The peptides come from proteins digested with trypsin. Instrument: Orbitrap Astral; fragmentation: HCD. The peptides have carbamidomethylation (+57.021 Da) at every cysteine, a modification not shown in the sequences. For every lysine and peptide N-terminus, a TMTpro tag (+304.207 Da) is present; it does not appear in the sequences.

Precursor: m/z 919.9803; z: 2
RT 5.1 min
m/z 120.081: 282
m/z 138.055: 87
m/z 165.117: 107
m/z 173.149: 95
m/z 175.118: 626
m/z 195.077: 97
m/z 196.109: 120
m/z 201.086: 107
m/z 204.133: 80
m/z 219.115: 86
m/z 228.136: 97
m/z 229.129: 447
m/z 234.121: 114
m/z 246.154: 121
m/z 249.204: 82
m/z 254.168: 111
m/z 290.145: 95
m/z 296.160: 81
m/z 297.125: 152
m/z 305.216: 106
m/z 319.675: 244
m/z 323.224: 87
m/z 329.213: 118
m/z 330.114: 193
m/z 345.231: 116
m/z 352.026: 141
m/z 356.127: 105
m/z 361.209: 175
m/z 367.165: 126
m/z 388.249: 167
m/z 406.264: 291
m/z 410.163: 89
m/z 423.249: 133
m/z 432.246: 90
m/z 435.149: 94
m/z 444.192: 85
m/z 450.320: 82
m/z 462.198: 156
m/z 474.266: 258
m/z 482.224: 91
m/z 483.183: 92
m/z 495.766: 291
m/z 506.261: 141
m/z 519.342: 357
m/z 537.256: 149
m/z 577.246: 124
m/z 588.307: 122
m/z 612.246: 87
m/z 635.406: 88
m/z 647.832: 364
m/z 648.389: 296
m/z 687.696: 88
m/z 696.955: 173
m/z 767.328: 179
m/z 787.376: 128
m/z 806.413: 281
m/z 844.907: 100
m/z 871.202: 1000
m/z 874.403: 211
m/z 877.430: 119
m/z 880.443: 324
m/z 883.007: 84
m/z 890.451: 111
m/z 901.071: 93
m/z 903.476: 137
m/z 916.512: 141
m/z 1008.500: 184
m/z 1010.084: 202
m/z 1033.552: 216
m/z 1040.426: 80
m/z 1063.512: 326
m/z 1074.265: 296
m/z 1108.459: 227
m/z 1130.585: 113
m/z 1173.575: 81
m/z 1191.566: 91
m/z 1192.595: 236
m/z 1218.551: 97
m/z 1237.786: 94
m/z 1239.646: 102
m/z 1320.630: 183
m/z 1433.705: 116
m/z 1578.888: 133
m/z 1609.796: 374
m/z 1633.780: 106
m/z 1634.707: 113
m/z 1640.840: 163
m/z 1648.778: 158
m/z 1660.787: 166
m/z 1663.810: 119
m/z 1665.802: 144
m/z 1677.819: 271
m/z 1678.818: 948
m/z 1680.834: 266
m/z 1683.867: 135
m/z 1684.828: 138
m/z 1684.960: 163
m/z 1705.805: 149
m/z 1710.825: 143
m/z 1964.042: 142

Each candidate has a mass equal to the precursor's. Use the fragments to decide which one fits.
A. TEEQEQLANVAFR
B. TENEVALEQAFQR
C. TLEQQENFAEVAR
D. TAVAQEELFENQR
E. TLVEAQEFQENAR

C - TLEQQENFAEVAR. Per candidate, the matched b and y ions number 4 for A, 3 for B, 13 for C, 5 for D and 6 for E.

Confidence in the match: secure, 99%
Fragment assignments: y(1) 175.12; y(2)-17 229.13; b(2) 519.34; y(9) 1063.51; b(3) 648.39; b(1) 406.26; imm F 120.08; y(7) 806.41; y(4) 474.27; b(6) 1033.55; y(11) 1320.63; ENFA internal 462.20; y(2) 246.15; y(3) 345.23; y(12) 1433.71; b(7)-17 1130.59; cleaved tag 305.22; y(10) 1191.57; y(10)-18 1173.58